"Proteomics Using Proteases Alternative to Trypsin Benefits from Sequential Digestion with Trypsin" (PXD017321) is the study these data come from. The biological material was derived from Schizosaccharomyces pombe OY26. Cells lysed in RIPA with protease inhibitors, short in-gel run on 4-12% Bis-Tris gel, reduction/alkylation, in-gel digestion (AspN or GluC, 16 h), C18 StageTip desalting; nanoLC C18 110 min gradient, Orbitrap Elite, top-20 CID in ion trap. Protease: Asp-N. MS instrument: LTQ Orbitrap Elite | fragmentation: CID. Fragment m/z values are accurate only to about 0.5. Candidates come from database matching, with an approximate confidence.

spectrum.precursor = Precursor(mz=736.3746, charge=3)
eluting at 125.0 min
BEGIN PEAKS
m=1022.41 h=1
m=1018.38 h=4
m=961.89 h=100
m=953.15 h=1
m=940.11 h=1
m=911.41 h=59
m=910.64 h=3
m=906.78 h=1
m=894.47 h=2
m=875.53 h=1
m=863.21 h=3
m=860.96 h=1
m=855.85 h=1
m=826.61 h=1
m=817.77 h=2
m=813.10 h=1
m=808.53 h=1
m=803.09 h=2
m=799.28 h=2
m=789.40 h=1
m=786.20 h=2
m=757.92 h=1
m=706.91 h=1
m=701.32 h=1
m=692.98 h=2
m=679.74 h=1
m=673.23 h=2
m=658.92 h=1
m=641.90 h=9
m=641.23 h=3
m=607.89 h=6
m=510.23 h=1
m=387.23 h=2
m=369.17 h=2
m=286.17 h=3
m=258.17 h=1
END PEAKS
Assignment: DGITPYMIFFKDGLVSEKF
Probability correct: 90%
Precursor mass error: -0.0 ppm
Backbone bonds with an ion: 3 of 18
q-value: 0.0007
Species: Schizosaccharomyces pombe
Neutral mass: 2206.102 Da
Ion assignments: 911.41 = y15^2, 607.89 = y15^3, 961.89 = y16^2 +T, 1018.38 = y17^2 +I, 286.17 = b3 +DGI, 387.23 = b4 +T